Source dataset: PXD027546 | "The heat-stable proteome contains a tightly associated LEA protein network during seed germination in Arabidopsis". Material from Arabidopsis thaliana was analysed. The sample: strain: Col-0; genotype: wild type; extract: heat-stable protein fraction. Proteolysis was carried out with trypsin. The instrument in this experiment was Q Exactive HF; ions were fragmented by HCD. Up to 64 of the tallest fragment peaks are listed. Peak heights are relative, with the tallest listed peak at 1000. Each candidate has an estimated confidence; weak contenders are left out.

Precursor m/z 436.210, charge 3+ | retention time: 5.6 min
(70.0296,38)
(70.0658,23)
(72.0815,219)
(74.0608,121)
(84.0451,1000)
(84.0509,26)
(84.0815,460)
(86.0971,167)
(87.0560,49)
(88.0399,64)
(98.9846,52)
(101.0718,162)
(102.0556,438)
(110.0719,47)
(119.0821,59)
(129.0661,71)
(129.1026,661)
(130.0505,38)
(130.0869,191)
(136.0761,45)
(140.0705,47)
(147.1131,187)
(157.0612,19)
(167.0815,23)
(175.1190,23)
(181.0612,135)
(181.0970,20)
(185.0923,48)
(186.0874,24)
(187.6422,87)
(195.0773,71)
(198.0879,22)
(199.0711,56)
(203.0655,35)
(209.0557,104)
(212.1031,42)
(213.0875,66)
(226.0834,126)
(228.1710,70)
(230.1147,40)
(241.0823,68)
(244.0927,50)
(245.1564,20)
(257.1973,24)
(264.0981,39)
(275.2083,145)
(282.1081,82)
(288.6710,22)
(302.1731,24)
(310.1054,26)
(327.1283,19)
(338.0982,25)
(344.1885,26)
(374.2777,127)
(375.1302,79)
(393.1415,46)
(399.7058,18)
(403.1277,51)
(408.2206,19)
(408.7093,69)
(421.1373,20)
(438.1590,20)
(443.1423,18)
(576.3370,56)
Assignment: ENETQESDVKK
P(correct): 99%
PTMs: none | Elemental formula: C52H87N15O24 | Intensity explained: 69% | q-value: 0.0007 | Neutral mass: 1305.608 Da | Stretches of unproven order: E1-N2, E3-E6
Peaks accounted for: 72.0815: imm V | 74.0608: y1++ | 84.0451: imm E-H2O | 84.0815: imm K-NH3 | 87.0560: imm N | 88.0399: imm D | 101.0718: imm Q | 102.0556: a1 | 129.1026: y1-H2O | 130.0869: y1-NH3 | 147.1131: y1 | 187.6422: y3++ | 226.0834: b2-H2O | 244.0927: b2 | 245.1564: y4++ | 257.1973: y2-H2O | 275.2083: y2 | 288.6710: y5++ | 344.1885: y6-H2O++ | 374.2777: y3 | 408.2206: y7-H2O++ | 408.7093: y7-NH3++ | 576.3370: y5